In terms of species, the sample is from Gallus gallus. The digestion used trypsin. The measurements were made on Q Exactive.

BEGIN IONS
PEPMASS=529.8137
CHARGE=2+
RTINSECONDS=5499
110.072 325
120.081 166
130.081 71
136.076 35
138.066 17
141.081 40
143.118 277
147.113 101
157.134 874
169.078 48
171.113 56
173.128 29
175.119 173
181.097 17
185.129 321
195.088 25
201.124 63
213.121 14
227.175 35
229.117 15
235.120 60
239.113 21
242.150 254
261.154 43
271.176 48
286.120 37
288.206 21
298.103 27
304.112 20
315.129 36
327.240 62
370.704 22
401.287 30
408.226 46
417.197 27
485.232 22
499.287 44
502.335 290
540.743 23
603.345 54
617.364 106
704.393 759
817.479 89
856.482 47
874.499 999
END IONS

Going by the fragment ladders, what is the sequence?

The precursor ion (m/z 529.8137, charge 2+) has a neutral mass of 1057.613 Da.

With water plus a proton (19.018) as the starting point, the y ladder from the C-terminus reads:
y1 175.119: +156.101 = R
y2 288.206: +113.087 = L/I
y3 401.287: +113.081 = L/I
y4 502.335: +101.048 = T
y5 617.364: +115.029 = D
y6 704.393: +87.029 = S
y7 817.479: +113.086 = L/I
y8 874.499: +57.020 = G
The last y ion falls 184.12 short of MH+, which corresponds to a gap that may be A + L/I (this step gives no order)

Series: b; read from: N-terminus; start: a proton (1.007):
b2 185.129: +184.122 = a gap that may be A + L/I (this step gives no order)
b3 242.150: +57.021 = G

Result: <gap 184.122>GLSDTLLR, incomplete where a mass is shown. Mass does not tell L from I, so L stands for either.

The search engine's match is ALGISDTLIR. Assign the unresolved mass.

The gap of 184.122 is AL, calculated 184.121.
Total: 1057.613 Da calculated, 1057.613 Da from the precursor.

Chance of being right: 99%
Ions assigned:
* 143.118 = LG-CO internal
* 157.134 = a2
* 171.113 = LG internal
* 173.128 = IS-CO internal
* 175.119 = y1
* 185.129 = b2
* 201.124 = IS internal
* 227.175 = LI internal
* 242.150 = b3
* 271.176 = y2-NH3
* 288.206 = y2
* 304.112 = SDT internal
* 401.287 = y3
* 417.197 = ISDT internal
* 502.335 = y4
* 617.364 = y5
* 704.393 = y6
* 817.479 = y7
* 856.482 = y8-H2O
* 874.499 = y8